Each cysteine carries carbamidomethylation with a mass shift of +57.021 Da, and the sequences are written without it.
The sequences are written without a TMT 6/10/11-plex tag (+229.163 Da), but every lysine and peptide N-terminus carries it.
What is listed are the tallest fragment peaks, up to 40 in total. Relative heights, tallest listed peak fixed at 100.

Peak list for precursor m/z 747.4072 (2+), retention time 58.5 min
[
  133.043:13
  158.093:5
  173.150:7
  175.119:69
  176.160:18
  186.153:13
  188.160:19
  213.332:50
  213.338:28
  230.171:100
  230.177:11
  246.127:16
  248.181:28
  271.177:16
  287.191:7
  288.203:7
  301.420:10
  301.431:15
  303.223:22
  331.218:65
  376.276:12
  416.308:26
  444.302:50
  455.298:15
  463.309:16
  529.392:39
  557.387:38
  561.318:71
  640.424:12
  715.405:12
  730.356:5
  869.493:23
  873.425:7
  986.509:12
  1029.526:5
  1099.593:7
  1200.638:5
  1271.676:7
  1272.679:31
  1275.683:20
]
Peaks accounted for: y(1) = 175.119, y(2) = 288.203, y(4) = 561.318, b(1) = 331.218, b(2) = 444.302, b(3) = 557.387, y(1)-NH3 = 158.093, y(2)-NH3 = 271.177, y(7)-CH4SO = 873.425, y(8)-CH4SO = 986.509, y(9)-CH4SO = 1099.593, b(4)-CH4SO = 640.424, b(6)-CH4SO = 869.493, b(7)-CH4SO = 1029.526, a(1) = 303.223, a(2) = 416.308, a(3) = 529.392, p-CH4SO++ = 715.405, immonium C(cam) = 133.043, cleaved tag = 230.171
Leading candidate: TIIM(ox)NDCIIR (confidence 0.99)
Elemental formula: C60[13C]4H113N16[15N]O19S2; Theoretical neutral mass: 1492.7945 Da; Error: +3.6 ppm; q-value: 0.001; Protein: Dynactin subunit 5 (Dctn5, Q9QZB9); Residues: 40-49; Organism: Mus musculus; Observed mass: 1492.800 Da; Stretches of unproven order: M4-D6, C7-I8

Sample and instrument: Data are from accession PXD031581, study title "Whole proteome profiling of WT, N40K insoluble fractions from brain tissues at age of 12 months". The sample is from Mus musculus. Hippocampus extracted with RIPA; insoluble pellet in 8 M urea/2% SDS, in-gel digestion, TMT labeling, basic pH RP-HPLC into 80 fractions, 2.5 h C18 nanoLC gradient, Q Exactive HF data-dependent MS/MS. Sample conditions: run type: fraction series; material: hippocampus; time: 12 months of age; extract: RIPA-insoluble fraction (8 M urea, 2% SDS); tmt mix: wild type and N40K transgenic; fraction: 15. The protease used was trypsin. These are HCD spectra acquired on Q Exactive HF.